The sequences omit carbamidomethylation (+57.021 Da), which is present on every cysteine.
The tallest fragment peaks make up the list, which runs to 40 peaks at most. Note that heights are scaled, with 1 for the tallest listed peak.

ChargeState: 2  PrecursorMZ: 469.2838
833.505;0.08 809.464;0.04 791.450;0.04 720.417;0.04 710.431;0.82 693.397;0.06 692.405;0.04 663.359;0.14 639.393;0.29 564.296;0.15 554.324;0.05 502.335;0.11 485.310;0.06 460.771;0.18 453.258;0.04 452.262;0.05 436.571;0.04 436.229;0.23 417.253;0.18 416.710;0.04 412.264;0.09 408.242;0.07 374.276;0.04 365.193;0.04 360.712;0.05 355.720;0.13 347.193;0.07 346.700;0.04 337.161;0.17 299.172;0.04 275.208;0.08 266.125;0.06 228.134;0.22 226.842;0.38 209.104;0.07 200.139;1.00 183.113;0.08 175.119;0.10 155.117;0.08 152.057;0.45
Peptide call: NIAHQVKK [99%]
Modified residues: none
Theoretical neutral mass: 936.5505 Da
Intensity explained: 64%
From protein: Pyruvate dehydrogenase E1 component (aceE, P0AFG9)
Taxon: Escherichia coli
Stretches of unproven order: none
Labelled peaks:
a_2	200.139
int AH	209.104
b_2	228.134
int HQ	266.125
y_2	275.208
b_3	299.172
int AHQ	337.161
y_6++	355.720
int HQV	365.193
y_3	374.276
y_7++	412.264
b_4	436.229
prec-NH3++	460.771
y_4-NH3	485.310
y_4	502.335
y_5	639.393
b_6	663.359
y_6	710.431
b_7	791.450

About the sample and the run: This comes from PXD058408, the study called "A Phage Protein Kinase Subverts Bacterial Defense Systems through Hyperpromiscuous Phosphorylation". Origin (species): Escherichia coli. Cells were lysed in guanidinium buffer, proteins precipitated on filter plates and digested with trypsin, and phosphopeptides enriched with Fe-NTA beads. Sample conditions: material: cells. Protease for the digest: trypsin. Precursor fragmentation: HCD.